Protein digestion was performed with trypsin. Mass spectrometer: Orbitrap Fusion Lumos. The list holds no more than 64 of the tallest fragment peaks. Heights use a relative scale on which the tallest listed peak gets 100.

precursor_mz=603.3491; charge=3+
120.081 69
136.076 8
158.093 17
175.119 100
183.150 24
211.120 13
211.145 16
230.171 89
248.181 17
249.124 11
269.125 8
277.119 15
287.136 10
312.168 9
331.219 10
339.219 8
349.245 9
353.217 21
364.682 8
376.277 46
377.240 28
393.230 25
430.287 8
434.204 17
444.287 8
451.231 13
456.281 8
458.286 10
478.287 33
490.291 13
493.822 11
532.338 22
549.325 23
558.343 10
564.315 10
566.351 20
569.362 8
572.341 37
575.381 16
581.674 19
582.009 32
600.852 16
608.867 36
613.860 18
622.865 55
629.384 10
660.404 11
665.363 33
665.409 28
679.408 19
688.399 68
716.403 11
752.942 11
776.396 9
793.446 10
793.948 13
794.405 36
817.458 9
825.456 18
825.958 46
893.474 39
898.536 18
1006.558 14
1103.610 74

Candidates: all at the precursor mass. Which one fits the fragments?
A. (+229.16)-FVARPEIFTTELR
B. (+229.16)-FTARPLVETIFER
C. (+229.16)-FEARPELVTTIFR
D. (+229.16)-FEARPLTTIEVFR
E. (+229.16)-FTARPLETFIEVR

Selected: B, (+229.16)-FTARPLVETIFER. b and y ion matches: 4 for A, 19 for B, 4 for C, 4 for D and 11 for E.

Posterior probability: 0.99
Ion assignments: 175.119 y1, 451.231 y3, 564.315 y4, 665.363 y5, 794.405 y6, 893.474 y7, 1006.558 y8, 1103.610 y9, 716.403 y12^2, 377.240 b1, 478.287 b2, 549.325 b3, 353.217 b4^2, 458.286 b6^2, 572.341 b8^2, 622.865 b9^2, 679.408 b10^2, 752.942 b11^2, 817.458 b12^2, 158.093 y1-NH3, 287.136 y2-NH3, 434.204 y3-NH3, 776.396 y6-H2O, 688.399 b4-NH3, 393.230 b5-NH3^2, 898.536 b6-NH3, 613.860 b9-H2O^2, 349.245 a1, 183.150 PL-CO internal, 211.145 PL internal, 249.124 FE-CO internal, 277.119 FE internal, 120.081 Imm-F, 230.171 intact tag